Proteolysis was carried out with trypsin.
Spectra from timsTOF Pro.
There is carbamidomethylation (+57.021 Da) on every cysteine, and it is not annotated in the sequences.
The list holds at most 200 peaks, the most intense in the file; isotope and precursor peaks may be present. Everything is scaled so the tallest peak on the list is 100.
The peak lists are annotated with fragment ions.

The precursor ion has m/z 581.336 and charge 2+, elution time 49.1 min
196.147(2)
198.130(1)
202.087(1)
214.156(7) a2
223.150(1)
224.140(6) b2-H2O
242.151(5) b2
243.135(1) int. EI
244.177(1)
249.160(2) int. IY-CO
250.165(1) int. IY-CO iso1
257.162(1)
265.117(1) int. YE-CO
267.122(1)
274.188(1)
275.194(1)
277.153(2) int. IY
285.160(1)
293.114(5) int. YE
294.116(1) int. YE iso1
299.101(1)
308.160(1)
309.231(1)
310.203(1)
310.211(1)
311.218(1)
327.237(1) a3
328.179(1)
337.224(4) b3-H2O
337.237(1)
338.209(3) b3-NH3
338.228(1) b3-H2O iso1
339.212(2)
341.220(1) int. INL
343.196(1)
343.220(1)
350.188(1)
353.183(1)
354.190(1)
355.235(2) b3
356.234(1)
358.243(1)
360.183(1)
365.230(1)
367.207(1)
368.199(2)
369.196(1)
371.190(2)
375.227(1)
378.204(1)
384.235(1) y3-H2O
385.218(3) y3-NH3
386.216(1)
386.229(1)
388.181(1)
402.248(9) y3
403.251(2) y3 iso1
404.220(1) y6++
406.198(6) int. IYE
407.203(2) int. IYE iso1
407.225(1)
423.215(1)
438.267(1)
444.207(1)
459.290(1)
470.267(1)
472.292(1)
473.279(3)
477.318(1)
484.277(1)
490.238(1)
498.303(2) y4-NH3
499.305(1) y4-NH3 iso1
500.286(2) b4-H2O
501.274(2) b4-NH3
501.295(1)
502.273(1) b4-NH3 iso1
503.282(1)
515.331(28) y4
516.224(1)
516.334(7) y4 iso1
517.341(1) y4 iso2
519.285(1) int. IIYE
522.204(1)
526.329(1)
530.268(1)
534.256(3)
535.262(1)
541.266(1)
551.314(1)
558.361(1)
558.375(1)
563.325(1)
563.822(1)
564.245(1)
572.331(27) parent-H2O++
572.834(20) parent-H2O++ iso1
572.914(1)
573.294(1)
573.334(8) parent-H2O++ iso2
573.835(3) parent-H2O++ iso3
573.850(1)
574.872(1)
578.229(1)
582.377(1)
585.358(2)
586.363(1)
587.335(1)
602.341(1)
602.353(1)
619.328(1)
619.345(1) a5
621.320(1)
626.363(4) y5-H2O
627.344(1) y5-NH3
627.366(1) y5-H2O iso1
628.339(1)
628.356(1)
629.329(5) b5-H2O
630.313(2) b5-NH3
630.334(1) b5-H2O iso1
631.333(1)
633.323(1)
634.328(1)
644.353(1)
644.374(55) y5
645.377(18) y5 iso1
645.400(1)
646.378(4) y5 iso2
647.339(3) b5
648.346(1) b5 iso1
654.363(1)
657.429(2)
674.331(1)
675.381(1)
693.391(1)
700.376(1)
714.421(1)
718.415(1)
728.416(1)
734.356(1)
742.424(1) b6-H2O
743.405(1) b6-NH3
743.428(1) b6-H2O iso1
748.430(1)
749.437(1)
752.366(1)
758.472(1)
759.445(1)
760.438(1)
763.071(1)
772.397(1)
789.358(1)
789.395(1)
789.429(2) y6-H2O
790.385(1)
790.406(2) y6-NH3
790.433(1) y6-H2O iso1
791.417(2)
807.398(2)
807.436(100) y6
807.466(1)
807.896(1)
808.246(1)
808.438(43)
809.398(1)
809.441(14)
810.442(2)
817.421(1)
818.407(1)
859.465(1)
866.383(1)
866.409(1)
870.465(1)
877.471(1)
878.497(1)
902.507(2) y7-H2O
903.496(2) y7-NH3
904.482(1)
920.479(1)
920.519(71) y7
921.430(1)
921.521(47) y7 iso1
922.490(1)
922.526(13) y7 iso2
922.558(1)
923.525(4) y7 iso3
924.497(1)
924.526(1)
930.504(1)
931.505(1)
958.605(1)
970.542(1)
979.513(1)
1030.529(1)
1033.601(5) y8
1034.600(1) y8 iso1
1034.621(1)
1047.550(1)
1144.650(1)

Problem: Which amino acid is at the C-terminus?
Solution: It is arginine (R).

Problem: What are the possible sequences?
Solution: QIIYEINLR [secure, 99%]

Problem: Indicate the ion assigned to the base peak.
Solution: Identity of m/z 807.436: y6 - the last 6 residues (YEINLR), charge 1+.